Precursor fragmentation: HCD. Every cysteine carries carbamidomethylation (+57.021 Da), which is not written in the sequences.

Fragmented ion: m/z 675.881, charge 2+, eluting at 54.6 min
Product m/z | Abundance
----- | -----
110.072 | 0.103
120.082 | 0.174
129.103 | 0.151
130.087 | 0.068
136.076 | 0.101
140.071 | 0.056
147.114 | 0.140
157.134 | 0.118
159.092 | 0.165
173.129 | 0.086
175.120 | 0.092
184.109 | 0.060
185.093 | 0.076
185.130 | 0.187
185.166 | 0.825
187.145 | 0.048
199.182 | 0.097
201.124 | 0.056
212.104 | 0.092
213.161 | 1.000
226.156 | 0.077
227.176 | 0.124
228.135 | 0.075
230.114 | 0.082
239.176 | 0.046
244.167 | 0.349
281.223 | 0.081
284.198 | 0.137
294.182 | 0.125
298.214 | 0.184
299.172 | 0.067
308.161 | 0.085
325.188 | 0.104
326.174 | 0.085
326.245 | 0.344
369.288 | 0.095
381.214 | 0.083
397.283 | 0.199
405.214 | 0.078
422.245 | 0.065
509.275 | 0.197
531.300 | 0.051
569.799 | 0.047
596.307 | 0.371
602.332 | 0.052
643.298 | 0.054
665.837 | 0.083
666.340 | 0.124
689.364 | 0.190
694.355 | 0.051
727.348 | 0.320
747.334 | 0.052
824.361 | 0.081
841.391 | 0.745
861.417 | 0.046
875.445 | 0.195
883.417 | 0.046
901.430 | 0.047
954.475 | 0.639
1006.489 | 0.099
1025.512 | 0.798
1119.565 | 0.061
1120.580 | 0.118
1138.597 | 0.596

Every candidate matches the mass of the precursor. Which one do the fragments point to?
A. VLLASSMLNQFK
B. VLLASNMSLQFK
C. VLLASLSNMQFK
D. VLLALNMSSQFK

Choose D, VLLALNMSSQFK. b and y ions that find a matching peak: 10 for A, 10 for B, 10 for C and 14 for D.

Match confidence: 0.99
Fragment matches: 120.082 -> imm(F) | 129.103 -> y(1)-H2O | 130.087 -> y(1)-NH3 | 147.114 -> y(1) | 157.134 -> int(LA-CO) | 185.130 -> int(LA) | 185.166 -> a(2) | 199.182 -> int(LL-CO) | 213.161 -> b(2) | 227.176 -> int(LL) | 228.135 -> int(LN) | 294.182 -> y(2) | 298.214 -> int(LLA) | 299.172 -> int(ALN) | 326.245 -> b(3) | 369.288 -> a(4) | 397.283 -> b(4) | 405.214 -> y(3)-NH3 | 422.245 -> y(3) | 509.275 -> y(4) | 569.799 -> y(10)(2+) | 596.307 -> y(5) | 727.348 -> y(6) | 824.361 -> y(7)-NH3 | 841.391 -> y(7) | 954.475 -> y(8) | 1025.512 -> y(9) | 1120.580 -> y(10)-H2O | 1138.597 -> y(10)